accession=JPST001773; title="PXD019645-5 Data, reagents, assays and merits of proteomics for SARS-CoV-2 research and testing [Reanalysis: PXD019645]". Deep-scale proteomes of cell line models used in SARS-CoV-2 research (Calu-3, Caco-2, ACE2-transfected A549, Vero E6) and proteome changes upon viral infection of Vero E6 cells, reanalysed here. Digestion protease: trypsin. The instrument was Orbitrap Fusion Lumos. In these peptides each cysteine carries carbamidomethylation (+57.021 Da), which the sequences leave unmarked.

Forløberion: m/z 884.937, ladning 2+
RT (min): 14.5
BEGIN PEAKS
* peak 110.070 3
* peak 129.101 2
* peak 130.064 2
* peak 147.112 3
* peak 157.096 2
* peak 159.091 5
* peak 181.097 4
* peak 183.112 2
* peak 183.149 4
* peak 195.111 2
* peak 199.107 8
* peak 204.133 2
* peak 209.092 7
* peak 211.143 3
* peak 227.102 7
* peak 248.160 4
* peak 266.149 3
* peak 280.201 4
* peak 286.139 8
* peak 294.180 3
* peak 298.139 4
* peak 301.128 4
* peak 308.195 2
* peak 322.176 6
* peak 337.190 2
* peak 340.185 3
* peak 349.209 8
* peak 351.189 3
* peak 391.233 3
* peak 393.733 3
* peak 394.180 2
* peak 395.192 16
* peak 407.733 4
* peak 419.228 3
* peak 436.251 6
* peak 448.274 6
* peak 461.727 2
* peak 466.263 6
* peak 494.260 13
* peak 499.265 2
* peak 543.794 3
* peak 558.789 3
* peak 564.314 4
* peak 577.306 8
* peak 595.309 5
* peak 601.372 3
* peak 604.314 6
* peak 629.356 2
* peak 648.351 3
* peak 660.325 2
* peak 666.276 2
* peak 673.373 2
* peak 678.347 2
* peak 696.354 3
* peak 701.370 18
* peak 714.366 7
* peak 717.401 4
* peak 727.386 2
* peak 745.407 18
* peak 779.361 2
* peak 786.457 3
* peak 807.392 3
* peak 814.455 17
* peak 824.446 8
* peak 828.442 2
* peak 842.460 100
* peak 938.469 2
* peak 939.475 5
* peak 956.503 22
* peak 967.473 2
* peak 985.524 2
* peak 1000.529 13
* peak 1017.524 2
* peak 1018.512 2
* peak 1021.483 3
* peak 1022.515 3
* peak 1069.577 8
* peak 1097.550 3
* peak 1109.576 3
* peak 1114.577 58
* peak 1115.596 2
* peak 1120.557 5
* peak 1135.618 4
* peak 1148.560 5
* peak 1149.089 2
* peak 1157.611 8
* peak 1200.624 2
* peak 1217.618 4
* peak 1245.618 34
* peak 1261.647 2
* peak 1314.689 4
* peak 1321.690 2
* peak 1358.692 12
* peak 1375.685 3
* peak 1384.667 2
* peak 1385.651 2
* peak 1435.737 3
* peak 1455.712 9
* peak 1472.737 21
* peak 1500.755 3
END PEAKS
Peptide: VGEVTYVELLM[+15.9949]DAEGK (90%)
Modifications: oxidation on M11 | Chemical formula: C77H125N17O28S | Theoretical neutral mass: 1767.8601 Da | Explained intensity: 5% | Bonds covered: 9 of 15 | Order not fixed by the main ion series: V1-G2, T5-Y6, E8-L9, M11-E14
Assignments: 129.10 a(2), 147.11 y(1), 157.10 b(2), 204.13 y(2), 286.14 b(3), 666.28 y(6), 779.36 y(7), 828.44 y(8)-CH4SO, 1021.48 y(9), 1120.56 y(10), 1384.67 y(12)